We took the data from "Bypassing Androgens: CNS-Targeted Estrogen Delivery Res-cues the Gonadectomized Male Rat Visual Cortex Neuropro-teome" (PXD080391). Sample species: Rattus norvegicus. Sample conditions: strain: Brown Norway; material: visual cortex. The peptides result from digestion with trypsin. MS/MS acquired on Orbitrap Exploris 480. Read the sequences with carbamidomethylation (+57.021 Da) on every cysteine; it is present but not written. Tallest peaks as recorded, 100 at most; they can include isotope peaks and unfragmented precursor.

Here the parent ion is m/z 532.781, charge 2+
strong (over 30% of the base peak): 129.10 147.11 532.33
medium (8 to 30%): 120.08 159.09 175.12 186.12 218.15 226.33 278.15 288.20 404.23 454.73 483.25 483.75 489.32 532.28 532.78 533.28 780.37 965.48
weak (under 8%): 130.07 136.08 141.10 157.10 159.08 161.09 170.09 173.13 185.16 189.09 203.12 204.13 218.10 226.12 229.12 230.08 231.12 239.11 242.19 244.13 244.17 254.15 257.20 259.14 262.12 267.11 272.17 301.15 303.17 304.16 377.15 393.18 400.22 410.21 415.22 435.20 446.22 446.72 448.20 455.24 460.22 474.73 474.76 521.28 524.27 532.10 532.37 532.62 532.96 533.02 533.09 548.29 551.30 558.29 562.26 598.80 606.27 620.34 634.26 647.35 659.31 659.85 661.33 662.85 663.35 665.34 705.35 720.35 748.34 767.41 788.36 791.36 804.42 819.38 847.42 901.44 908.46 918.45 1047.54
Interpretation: VGKDNFWAK
Match confidence: 99%
Other possibilities: none
Formula: C50H73N13O13 | Theoretical neutral mass: 1063.5451 Da | Share of listed intensity explained: 57% | Backbone bonds with an ion: 8 of 8 | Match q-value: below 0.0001 | Protein: Drebrin-like protein (Dbnl, Q9JHL4) | Residues: 174-182 | Neutral mass: 1063.547 Da | Order not shown by the fragments: none
Assignments:
120.08,immonium F
129.10,a2
147.11,y1
157.10,b2
159.09,immonium W
186.12,GK internal
218.15,y2
230.08,DN internal
244.13,KD internal
257.20,a3
262.12,NF internal
301.15,GKD internal
377.15,DNF internal
400.22,b4
404.23,y3
446.22,y7-NH3(2+)
446.72,y7-NH3(2+) M+1
448.20,NFW internal
454.73,y7(2+)
455.24,y7(2+) M+1
474.73,y8-NH3(2+)
483.25,y8(2+)
483.75,y8(2+) M+1
524.27,prec-NH3(2+)
532.78,prec(2+)
551.30,y4
661.33,b6
665.34,y5
780.37,y6
908.46,y7
918.45,b8
965.48,y8